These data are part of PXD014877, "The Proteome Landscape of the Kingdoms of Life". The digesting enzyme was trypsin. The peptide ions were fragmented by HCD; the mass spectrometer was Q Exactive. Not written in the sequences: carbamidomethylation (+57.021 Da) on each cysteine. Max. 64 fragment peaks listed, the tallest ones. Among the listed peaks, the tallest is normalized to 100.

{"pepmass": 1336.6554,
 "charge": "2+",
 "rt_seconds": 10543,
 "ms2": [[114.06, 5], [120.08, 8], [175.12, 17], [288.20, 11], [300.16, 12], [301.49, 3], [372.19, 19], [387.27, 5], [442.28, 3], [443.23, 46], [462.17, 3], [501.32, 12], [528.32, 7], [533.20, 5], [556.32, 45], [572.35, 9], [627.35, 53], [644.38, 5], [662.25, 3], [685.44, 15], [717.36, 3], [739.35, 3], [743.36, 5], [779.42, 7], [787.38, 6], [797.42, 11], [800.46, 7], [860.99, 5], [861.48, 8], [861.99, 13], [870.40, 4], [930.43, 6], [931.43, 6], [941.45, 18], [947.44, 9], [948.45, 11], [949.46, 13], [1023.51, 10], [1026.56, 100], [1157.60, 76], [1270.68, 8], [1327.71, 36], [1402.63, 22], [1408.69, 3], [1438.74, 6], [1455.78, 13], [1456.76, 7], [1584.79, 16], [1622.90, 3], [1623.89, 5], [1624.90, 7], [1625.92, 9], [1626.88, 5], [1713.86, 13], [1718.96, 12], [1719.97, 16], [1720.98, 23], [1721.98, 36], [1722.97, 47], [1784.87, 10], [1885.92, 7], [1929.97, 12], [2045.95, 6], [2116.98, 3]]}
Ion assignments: y1 +R = 175.12; y2 +I = 288.20; y3 +V = 387.27; y4 +N = 501.32; y5 +A = 572.35; y6 +L = 685.44; y7 +D = 800.46; y9 +PE = 1026.56; y10 +M = 1157.60; y11 +I = 1270.68; y12 +G = 1327.71; y13 +Q = 1455.78; y14 +E = 1584.79; y15 +E = 1713.86; y16 +A = 1784.87; y17 +T = 1885.92; y18 +C = 2045.95; y19 +A = 2116.98; b3 +[Gln->pyro-Glu]-QLF = 372.19; b4 +A = 443.23; b5 +L = 556.32; b6 +A = 627.35; b7 +C = 787.38; b13 = 1402.63; y13-NH3 = 1438.74; b9-H2O = 941.45; a5 = 528.32; int. DLA = 300.16; int. CTAE = 462.17; imm. F = 120.08
Leading candidate: [Gln->pyro-Glu]-QLFALACTAEEQGIMPEDLANVIR [0.99]
Calculated monoisotopic mass: 2671.2986 Da
Mass error: -0.9 ppm
Backbone bonds with an ion: 20 of 23
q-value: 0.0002
Organism: Gallus gallus
Precursor neutral mass: 2671.296 Da